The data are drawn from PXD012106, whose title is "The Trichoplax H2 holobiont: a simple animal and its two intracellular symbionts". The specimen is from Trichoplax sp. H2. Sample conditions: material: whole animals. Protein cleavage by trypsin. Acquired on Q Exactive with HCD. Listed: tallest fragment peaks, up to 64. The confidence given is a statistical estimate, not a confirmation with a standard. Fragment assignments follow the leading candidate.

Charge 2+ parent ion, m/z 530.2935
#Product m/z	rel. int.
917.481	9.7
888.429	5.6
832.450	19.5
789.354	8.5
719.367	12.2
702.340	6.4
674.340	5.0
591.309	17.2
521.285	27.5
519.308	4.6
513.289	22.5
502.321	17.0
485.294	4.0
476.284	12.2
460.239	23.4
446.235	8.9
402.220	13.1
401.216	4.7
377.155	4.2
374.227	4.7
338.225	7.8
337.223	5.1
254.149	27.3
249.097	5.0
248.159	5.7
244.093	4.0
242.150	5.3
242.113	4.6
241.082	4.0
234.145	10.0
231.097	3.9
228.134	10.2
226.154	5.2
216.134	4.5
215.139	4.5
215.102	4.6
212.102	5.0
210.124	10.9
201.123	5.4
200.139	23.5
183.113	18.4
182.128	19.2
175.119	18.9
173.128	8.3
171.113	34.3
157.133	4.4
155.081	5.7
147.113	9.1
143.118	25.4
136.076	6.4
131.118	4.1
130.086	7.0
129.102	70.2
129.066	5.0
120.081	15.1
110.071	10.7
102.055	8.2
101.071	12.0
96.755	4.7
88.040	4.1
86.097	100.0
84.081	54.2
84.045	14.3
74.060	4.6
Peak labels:
mz,ion
175.119,y1 +R
476.284,y4 +TSL
591.309,y5 +D
719.367,y6 +Q
832.450,y7 +L
228.134,b2 +QV
702.340,y6-17
210.124,b2-18
101.071,a1
200.139,a2
521.285,p-18^2
74.060,immonium T
84.045,immonium Q-17
86.097,immonium L/I
88.040,immonium D
Interpretation: QVLQDTSLR
Confidence: 99%
Elemental formula: C44H78N14O16 | Calculated mass: 1058.5720 Da | Precursor error: +0.4 ppm | Bond coverage: 5 of 8 | Residues the ladder does not order: Q1-V2, T6-L8